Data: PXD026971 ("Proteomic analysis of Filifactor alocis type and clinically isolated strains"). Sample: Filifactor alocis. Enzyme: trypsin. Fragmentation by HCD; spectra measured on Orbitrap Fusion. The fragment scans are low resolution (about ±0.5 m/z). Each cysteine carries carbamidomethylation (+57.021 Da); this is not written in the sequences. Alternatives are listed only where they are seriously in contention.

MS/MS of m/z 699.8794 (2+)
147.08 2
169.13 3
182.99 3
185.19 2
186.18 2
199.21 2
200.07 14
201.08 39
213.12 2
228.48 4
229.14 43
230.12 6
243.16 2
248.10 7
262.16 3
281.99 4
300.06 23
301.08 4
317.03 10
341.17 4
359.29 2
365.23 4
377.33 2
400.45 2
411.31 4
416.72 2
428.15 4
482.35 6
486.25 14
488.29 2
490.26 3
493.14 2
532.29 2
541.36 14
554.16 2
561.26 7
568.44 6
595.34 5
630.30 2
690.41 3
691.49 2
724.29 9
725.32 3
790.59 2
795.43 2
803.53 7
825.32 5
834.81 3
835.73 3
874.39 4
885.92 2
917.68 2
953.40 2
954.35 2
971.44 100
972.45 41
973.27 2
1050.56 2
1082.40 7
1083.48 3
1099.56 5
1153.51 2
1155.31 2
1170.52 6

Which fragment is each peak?
147.08 y1 +K | 248.10 y2 +T | 490.26 y4 +LE | 561.26 y5 +A | 690.41 y6 +E | 803.53 y7 +L | 874.39 y8 +A | 971.44 y9 +P | 486.25 y9^2 | 1099.56 y10 +Q | 1170.52 y11 +A | 229.14 b2 +DL | 300.06 b3 +A | 428.15 b4 +Q | 953.40 y9-H2O | 541.36 y10-H2O^2 | 1153.51 y11-NH3 | 281.99 b3-H2O | 201.08 a2 | 691.49 y6 isotope | 972.45 y9 isotope

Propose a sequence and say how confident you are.
  DLAQPALEALETK	near certain

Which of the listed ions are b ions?
b2, b3 and b4.